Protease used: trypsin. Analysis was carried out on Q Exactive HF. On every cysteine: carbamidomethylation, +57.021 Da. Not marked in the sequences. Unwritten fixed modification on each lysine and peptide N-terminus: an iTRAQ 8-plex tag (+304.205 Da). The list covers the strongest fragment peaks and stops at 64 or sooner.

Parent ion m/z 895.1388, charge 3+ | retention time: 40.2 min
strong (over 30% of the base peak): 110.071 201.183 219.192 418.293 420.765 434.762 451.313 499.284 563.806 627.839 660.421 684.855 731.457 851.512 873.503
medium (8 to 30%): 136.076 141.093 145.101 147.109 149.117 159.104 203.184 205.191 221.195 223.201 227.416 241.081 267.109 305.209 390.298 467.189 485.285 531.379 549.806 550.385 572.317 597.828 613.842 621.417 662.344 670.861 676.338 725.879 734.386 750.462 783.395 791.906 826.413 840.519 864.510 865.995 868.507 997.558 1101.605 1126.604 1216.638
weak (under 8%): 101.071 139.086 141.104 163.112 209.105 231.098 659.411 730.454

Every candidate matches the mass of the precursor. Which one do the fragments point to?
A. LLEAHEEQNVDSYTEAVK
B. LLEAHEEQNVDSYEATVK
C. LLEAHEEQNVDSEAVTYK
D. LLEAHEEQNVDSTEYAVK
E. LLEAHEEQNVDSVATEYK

Choice A, LLEAHEEQNVDSYTEAVK. Ion matches (b and y): 21 for A, 19 for B, 17 for C, 19 for D and 17 for E.

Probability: 99%
Identified fragments:
mz,ion
451.313,y1
550.385,y2
621.417,y3
750.462,y4
851.512,y5
1101.605,y7
1216.638,y8
418.293,b1
531.379,b2
660.421,b3
731.457,b4
868.507,b5
434.762,b5^2
997.558,b6
499.284,b6^2
1126.604,b7
563.806,b7^2
627.839,b8^2
684.855,b9^2
734.386,b10^2
791.906,b11^2
676.338,b9-NH3^2
725.879,b10-NH3^2
783.395,b11-NH3^2
826.413,b12-H2O^2
390.298,a1
840.519,a5
231.098,internal-TE
267.109,internal-HE
467.189,internal-EAHE
101.071,immonium Q
110.071,immonium H
136.076,immonium Y